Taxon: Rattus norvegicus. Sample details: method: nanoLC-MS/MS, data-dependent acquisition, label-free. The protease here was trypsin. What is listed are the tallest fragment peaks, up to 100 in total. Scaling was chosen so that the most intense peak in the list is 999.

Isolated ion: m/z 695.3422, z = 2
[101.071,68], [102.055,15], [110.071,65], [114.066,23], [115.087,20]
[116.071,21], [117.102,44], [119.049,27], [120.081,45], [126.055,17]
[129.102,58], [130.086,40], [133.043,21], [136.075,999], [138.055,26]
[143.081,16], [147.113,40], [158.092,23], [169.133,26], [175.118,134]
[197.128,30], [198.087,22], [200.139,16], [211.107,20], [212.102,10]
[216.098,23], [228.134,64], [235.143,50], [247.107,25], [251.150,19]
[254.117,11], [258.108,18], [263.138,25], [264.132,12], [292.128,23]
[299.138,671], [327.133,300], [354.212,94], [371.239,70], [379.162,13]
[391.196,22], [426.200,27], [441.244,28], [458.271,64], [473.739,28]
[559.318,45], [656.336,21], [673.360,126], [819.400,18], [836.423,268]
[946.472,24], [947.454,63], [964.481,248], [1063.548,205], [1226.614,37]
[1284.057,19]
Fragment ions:
101.071: imm. Q
136.075: imm. Y
158.092: y1-NH3
169.133: int(PV-CO)
175.118: y1
197.128: int(PV)
198.087: int(NT-H2O)
200.139: int(VQ-CO)
216.098: int(NT)
228.134: int(VQ)
235.143: int(YV-CO)
263.138: int(YV)
264.132: int(QY-CO)
292.128: int(QY)
299.138: a2
327.133: b2
354.212: y3-NH3
371.239: y3
379.162: int(YNT)
391.196: int(YVQ)
426.200: b3
441.244: y4-NH3
458.271: y4
473.739: y8-H2O^2
559.318: y5
656.336: y6-NH3
673.360: y6
819.400: y7-NH3
836.423: y7
946.472: y8-H2O
947.454: y8-NH3
964.481: y8
1063.548: y9
1226.614: y10
Peptide matches:
#1 YYVQYNTSPVR: confident
Calculated mass: 1388.6725 Da
Measured neutral mass: 1388.670 Da